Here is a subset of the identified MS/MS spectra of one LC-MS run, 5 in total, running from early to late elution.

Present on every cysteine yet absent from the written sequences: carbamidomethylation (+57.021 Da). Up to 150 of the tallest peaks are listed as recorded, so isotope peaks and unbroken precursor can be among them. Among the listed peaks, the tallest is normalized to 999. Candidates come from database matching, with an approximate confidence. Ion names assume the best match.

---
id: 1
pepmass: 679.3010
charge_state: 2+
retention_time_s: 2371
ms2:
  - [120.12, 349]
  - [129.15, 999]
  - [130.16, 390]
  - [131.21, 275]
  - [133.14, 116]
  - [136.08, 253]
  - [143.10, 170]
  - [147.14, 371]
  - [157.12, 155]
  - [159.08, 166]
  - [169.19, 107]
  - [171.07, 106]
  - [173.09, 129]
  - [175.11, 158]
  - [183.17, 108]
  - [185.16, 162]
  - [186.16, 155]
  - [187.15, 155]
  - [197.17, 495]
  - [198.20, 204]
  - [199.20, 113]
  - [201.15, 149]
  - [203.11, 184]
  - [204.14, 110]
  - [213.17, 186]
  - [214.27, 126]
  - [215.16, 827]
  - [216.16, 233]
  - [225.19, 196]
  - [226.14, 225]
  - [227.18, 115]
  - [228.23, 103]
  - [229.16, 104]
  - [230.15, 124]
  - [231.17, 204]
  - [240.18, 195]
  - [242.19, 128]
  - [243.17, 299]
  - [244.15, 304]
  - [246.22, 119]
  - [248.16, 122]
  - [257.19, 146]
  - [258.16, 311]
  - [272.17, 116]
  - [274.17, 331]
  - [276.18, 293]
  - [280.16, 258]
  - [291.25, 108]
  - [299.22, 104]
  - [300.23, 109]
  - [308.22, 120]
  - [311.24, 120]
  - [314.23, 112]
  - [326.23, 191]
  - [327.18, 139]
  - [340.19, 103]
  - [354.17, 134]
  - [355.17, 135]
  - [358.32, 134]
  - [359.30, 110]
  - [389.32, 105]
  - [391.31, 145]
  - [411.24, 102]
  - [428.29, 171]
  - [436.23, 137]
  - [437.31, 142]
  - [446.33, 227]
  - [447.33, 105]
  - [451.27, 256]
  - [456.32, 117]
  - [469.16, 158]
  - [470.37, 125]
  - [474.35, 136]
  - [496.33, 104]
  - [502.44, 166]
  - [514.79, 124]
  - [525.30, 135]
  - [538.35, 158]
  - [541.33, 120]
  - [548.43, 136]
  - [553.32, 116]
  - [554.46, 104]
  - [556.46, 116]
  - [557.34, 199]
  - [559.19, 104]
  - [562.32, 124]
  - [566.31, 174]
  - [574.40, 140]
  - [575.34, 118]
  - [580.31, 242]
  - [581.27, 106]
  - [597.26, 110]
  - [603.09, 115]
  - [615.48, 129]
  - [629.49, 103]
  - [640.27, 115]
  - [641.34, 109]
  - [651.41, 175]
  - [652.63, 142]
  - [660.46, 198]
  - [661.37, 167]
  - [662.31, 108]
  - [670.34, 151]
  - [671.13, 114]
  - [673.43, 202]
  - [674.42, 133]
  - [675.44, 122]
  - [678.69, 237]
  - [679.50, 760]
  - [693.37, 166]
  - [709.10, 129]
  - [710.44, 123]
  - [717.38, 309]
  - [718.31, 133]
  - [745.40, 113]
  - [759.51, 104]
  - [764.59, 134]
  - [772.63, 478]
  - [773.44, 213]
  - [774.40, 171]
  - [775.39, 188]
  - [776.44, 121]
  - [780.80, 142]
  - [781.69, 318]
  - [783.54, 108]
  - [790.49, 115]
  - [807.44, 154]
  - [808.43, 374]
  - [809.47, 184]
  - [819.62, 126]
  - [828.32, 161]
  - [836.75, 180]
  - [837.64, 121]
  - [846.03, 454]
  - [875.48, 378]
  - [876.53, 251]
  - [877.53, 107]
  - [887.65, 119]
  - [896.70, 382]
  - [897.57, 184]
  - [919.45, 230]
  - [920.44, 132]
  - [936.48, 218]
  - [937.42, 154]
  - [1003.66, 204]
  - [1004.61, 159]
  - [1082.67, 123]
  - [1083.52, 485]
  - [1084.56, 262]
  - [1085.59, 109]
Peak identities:
147.14,y1 +K
204.14,y2 +G
291.25,y3 +S
451.27,y4 +C
580.31,y5 +E
693.37,y6 +I
808.43,y7 +D
936.48,y8 +Q
1083.52,y9 +F
274.17,b2 +IC
129.15,y1-H2O
246.22,a2
120.12,imm. F
581.27,y5 isotope
809.47,y7 isotope
937.42,y8 isotope
1084.56,y9 isotope
Candidates:
1. ICFQDIECSGK with an M+1 precursor	0.90
Molecular formula: C56H89N15O20S2
Calculated monoisotopic mass: 1355.5850 Da
Bonds covered: 9 of 10
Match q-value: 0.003
Protein match: Uncharacterized protein (A0A913YQH4)
Location: 43-53

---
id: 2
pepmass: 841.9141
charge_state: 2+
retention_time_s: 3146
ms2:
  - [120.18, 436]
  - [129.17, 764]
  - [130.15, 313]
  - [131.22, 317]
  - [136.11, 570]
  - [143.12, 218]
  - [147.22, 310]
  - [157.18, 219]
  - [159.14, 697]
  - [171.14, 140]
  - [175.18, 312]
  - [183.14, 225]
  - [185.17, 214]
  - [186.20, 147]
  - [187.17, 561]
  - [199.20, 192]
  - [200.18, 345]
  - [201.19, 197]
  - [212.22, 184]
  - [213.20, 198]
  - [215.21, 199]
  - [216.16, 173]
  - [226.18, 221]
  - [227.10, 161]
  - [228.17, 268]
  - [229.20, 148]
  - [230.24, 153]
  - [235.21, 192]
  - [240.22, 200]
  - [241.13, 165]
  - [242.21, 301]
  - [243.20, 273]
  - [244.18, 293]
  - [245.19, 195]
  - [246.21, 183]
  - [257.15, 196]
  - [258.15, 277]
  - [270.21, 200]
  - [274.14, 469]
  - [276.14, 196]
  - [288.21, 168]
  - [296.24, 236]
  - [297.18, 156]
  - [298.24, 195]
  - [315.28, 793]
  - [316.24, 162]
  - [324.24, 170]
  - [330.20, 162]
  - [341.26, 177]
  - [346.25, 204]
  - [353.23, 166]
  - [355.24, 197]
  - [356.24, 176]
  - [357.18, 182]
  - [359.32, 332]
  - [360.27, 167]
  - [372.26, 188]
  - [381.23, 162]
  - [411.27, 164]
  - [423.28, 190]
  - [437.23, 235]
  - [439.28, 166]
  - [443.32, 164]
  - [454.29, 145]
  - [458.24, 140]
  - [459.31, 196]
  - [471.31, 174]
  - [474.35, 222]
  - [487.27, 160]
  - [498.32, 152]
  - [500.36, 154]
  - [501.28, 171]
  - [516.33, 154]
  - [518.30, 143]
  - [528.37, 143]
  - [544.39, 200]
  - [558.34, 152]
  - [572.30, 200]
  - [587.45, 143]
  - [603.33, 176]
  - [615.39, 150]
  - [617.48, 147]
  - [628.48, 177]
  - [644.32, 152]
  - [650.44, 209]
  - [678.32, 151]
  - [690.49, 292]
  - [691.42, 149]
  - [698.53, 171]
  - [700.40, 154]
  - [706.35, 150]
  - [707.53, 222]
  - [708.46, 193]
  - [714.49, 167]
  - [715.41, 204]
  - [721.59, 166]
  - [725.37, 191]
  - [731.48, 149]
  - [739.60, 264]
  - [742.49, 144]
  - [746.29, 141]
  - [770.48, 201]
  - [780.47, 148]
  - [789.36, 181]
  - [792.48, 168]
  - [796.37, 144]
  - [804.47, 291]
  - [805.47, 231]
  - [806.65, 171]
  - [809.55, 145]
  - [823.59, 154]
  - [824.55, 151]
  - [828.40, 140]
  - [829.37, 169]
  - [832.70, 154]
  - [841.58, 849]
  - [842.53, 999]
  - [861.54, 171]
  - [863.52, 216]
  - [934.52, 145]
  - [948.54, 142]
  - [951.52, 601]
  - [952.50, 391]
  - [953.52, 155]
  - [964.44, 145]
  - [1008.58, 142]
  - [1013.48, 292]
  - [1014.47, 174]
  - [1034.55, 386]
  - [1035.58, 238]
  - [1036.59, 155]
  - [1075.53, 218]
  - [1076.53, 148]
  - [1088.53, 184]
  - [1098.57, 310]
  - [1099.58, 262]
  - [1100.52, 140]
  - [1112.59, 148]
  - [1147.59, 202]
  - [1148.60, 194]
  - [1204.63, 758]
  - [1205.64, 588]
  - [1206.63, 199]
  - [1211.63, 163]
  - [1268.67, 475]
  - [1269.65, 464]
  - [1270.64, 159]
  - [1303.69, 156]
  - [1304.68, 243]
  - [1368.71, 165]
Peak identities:
175.18,y1 +R
288.21,y2 +L
359.32,y3 +A
474.35,y4 +D
603.33,y5 +E
690.49,y6 +S
804.47,y7 +N
951.52,y8 +F
1098.57,y9 +M(ox)
1211.63,y10 +L
1268.67,y11 +G
187.17,b2 +SV
315.28,b3 +Q
471.31,b5 +VG
731.48,b7 +LM(ox)
157.18,y1-H2O
270.21,y2-H2O
341.26,y3-H2O
934.52,y8-NH3
298.24,b3-NH3
454.29,b5-NH3
159.14,a2
443.32,a5
832.70,parent-H2O 2+
120.18,imm. F
691.42,y6 isotope
952.50,y8 isotope
1099.58,y9 isotope
1269.65,y11 isotope
Candidates:
1. SVQVGLM(ox)FNSEDALR with an M+1 precursor	0.99
Molecular formula: C71H116N20O25S
Calculated monoisotopic mass: 1680.8141 Da
Bonds covered: 13 of 14
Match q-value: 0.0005
Protein match: Enoyl-CoA delta isomerase 1, mitochondrial (A0A913X8H1)
Location: 198-212

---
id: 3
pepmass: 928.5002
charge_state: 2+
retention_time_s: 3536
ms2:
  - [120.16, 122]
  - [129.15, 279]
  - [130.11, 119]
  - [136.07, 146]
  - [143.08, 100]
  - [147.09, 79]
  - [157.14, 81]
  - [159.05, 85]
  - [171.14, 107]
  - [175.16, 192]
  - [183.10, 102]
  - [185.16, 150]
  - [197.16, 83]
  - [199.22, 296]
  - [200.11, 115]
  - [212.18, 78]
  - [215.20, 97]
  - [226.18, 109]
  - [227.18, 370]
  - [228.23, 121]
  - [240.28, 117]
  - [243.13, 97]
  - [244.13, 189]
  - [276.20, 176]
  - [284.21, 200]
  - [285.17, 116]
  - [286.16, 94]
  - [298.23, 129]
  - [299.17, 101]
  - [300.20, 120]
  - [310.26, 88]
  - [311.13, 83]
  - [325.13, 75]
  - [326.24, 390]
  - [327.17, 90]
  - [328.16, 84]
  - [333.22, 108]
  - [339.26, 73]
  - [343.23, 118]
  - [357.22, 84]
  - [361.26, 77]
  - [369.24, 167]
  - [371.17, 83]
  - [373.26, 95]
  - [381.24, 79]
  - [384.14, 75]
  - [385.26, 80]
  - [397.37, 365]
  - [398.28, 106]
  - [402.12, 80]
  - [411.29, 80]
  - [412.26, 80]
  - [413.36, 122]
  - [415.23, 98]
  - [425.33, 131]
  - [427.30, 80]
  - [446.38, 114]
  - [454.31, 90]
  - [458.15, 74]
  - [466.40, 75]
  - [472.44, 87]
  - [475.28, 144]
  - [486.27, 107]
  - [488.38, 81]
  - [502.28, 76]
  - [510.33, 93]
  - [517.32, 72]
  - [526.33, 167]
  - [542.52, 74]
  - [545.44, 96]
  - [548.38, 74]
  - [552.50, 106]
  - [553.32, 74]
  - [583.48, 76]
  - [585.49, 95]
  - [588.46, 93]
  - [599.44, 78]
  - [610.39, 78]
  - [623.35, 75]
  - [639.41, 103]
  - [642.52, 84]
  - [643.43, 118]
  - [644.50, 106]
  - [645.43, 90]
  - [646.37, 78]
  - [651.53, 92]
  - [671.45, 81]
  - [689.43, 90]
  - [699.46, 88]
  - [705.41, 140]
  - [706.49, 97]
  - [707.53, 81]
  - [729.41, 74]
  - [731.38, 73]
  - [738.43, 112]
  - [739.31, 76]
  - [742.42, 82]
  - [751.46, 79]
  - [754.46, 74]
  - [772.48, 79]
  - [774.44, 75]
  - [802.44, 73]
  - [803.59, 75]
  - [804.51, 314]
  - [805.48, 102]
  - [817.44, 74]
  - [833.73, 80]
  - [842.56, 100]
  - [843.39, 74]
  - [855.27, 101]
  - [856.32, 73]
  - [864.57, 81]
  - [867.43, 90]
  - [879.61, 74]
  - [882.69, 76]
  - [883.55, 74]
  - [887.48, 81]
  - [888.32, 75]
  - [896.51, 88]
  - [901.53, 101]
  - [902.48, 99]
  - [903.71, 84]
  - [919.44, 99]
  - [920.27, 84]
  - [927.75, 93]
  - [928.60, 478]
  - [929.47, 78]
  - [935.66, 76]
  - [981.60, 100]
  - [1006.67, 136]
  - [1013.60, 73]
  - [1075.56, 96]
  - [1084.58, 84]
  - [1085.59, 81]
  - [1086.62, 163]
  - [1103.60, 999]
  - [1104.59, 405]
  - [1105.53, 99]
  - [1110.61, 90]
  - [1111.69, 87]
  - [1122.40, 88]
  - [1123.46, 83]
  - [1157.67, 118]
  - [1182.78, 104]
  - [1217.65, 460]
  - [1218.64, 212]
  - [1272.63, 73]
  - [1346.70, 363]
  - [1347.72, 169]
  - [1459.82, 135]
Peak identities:
175.16,y1 +R
333.22,y3 +SA
446.38,y4 +I
545.44,y5 +V
705.41,y6 +C
804.51,y7 +V
1006.67,y9 +SD
1103.60,y10 +P
552.50,y10 2+
1217.65,y11 +N
1346.70,y12 +E
1459.82,y13 +I
227.18,b2 +II
326.24,b3 +V
397.37,b4 +A
510.33,b5 +I
639.41,b6 +E
157.14,y1-H2O
901.53,y8-H2O
1086.62,y10-NH3
199.22,a2
298.23,a3
398.28,b4 isotope
805.48,y7 isotope
1104.59,y10 isotope
1218.64,y11 isotope
1347.72,y12 isotope
Candidates:
1. IIVAIENPSDVCVISAR	0.99
Molecular formula: C80H138N22O26S
Calculated monoisotopic mass: 1854.9873 Da
Precursor mass error: -0.8 ppm
Bonds covered: 13 of 16
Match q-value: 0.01
Protein match: Small ribosomal subunit protein uS2 (A0A913XE13)
Location: 64-80

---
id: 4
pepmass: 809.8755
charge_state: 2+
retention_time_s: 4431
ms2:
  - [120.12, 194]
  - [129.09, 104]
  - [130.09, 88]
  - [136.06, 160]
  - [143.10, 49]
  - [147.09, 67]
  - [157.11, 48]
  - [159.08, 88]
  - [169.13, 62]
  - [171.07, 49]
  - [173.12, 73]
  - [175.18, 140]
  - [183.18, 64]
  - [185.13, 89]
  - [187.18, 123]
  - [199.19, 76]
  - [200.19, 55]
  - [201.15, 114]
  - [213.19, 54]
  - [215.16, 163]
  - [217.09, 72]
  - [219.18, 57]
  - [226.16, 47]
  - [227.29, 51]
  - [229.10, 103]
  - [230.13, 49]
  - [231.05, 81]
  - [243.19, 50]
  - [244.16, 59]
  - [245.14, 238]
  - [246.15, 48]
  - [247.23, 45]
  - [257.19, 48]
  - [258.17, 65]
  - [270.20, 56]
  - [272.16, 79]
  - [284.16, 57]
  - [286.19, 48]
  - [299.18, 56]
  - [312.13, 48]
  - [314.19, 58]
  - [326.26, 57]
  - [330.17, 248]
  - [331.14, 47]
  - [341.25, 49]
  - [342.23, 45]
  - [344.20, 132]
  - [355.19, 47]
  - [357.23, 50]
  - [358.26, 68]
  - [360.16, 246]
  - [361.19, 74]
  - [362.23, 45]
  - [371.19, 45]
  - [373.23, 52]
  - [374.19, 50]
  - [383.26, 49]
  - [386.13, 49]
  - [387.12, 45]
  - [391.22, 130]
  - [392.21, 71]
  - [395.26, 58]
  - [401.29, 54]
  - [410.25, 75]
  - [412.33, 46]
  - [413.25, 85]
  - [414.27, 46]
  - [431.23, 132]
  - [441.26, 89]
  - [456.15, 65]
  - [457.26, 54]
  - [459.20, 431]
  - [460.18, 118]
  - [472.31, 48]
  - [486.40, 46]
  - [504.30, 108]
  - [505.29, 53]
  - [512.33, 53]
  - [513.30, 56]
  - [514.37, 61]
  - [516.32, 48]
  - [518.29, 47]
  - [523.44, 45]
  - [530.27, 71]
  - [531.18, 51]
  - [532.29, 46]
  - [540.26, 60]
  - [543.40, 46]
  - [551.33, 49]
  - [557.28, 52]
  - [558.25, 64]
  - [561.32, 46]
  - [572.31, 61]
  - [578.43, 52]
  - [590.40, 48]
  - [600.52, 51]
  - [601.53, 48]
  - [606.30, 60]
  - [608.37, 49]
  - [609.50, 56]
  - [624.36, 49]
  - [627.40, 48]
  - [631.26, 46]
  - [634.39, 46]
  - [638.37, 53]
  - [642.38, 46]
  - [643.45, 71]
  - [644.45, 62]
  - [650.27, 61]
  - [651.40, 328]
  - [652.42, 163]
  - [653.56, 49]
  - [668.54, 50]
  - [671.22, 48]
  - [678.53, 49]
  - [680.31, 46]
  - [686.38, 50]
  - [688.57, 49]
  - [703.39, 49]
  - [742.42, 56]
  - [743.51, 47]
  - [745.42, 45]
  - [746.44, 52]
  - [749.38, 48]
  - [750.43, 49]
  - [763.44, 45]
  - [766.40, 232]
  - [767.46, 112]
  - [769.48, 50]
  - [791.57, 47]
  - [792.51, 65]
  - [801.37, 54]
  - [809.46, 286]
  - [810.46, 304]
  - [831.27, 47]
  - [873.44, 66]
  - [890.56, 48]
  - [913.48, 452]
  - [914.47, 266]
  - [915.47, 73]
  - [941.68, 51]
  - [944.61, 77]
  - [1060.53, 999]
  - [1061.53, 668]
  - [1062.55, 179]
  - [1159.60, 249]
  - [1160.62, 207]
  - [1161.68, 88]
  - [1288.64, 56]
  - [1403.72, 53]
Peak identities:
175.18,y1 +R
391.22,y3 +SE
504.30,y4 +I
651.40,y5 +F
766.40,y6 +D
913.48,y7 +F
1060.53,y8 +F
1159.60,y9 +V
1288.64,y10 +E
1403.72,y11 +D
215.16,b2 +VD
330.17,b3 +D
459.20,b4 +E
558.25,b5 +V
157.11,y1-H2O
286.19,y2-H2O
373.23,y3-H2O
634.39,y5-NH3
749.38,y6-NH3
312.13,b3-H2O
441.26,b4-H2O
540.26,b5-H2O
187.18,a2
431.23,a4
530.27,a5
120.12,imm. F
460.18,b4 isotope
652.42,y5 isotope
767.46,y6 isotope
914.47,y7 isotope
1061.53,y8 isotope
1160.62,y9 isotope
Candidates:
1. VDDEVFFDFISER with an M+1 precursor	0.99
Molecular formula: C74H104N16O25
Calculated monoisotopic mass: 1616.7359 Da
Bonds covered: 10 of 12
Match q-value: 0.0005

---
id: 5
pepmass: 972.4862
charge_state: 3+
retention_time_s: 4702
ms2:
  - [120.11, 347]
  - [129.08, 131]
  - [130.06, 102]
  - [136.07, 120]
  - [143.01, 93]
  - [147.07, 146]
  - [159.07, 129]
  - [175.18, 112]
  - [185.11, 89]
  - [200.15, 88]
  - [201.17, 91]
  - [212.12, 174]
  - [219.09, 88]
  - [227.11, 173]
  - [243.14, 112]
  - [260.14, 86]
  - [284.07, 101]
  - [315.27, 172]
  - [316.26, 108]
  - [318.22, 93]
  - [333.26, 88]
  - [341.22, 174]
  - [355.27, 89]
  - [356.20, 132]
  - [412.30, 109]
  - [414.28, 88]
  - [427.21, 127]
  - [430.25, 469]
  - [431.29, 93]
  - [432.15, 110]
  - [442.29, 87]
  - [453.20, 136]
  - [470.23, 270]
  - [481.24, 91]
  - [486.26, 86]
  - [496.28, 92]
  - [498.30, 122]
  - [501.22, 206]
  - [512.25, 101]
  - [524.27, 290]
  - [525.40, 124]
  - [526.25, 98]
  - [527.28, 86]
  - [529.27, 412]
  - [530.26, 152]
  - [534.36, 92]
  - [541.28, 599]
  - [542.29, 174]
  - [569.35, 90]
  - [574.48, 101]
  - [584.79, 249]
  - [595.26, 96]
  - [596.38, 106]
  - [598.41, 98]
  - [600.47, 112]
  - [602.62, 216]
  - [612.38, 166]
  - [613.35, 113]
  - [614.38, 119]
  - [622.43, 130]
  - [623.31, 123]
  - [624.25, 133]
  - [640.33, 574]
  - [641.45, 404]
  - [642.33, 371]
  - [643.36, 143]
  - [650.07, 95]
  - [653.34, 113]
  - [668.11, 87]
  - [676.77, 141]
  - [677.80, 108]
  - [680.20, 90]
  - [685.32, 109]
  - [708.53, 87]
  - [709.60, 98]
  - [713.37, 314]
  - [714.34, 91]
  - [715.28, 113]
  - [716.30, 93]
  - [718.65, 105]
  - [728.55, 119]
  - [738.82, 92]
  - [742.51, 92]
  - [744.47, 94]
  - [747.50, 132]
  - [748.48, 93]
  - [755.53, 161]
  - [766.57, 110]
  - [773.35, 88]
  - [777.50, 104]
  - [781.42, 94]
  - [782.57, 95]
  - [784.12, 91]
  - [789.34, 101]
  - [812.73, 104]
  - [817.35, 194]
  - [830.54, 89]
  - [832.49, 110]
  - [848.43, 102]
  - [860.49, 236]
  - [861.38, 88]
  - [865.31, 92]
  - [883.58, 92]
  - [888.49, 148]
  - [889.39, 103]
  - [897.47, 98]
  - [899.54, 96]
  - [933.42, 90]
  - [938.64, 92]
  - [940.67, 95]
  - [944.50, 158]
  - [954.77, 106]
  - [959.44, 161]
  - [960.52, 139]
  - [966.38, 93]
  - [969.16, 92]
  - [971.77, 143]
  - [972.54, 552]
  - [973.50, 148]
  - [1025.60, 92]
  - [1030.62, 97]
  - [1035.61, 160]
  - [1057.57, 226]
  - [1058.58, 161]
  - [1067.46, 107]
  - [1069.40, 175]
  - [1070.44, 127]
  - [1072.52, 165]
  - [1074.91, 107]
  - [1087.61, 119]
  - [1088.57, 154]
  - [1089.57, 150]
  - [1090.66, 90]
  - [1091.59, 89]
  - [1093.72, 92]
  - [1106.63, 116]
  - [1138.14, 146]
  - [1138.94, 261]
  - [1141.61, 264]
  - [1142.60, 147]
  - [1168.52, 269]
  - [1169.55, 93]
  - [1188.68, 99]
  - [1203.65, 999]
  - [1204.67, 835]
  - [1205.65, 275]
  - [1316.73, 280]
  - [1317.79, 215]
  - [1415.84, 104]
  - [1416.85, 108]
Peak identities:
147.07,y1 +K
260.14,y2 +L
888.49,y7
1035.61,y8 +F
1106.63,y9 +A
1203.65,y10 +P
1316.73,y11 +L
1415.84,y12 +V
1138.14,y20 2+
212.12,b2 +NP
341.22,b3 +E
470.23,b4 +E
541.28,b5 +A
640.33,b6 +V
1069.40,b10
1168.52,b11 +V
940.67,b18 2+
534.36,y4-NH3
1088.57,y9-H2O
453.20,b4-NH3
524.27,b5-NH3
120.11,imm. F
136.07,imm. Y
525.40,b5-NH3 isotope
542.29,b5 isotope
889.39,y7 isotope
1070.44,b10 isotope
1169.55,b11 isotope
1204.67,y10 isotope
1317.79,y11 isotope
1416.85,y12 isotope
Candidates:
1. NPEEAVPGCDVIAFVLPAFAHEQYLK with an M+1 precursor	0.99
Molecular formula: C134H200N32O39S
Calculated monoisotopic mass: 2913.4371 Da
Bonds covered: 15 of 25
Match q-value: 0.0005

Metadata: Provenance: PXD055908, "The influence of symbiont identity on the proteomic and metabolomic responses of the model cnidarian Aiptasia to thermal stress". Species sampled: Exaiptasia diaphana. Sample details: material: host tissue fraction (symbionts removed). The enzyme used for digestion was trypsin. The measurements used Orbitrap Fusion Lumos as the mass spectrometer and HCD for fragmentation. Fragment masses are of low resolution, good to about 0.5 m/z.